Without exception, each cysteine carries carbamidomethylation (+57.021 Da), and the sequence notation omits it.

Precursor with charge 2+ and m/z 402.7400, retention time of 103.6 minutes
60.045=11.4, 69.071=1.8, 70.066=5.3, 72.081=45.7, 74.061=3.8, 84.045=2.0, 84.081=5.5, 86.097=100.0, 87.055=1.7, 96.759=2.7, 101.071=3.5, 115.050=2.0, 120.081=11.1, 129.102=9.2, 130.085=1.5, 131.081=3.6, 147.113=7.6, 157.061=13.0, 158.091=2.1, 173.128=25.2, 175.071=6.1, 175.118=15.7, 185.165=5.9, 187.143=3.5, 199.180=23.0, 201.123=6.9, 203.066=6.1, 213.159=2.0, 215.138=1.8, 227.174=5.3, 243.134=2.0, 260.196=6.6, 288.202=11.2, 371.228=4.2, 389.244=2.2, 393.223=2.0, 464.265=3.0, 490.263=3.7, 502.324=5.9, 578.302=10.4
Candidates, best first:
- ILNAAFR [0.85]
Mods: none
Calculated monoisotopic mass: 803.4654 Da
Precursor mass error: +0.1 ppm
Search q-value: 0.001
What each peak is:
86.10  immonium L/I
87.06  immonium N
120.08  immonium F
158.09  y1-NH3
175.12  y1
199.18  a2
227.17  b2
393.22  y3
578.30  y5

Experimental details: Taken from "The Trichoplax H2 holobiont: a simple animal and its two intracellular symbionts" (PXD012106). In terms of species, the sample is from Trichoplax sp. H2. Metaproteomics of whole Trichoplax H2 animals hosting two intracellular bacterial symbionts. Pooled samples of 10 or 30 individuals were analysed to characterise symbiont physiology. No experimental contrast between conditions is designed. Experimental condition: material: whole animals. Digestion was done with trypsin. The measurements used Q Exactive as the mass spectrometer and HCD for fragmentation.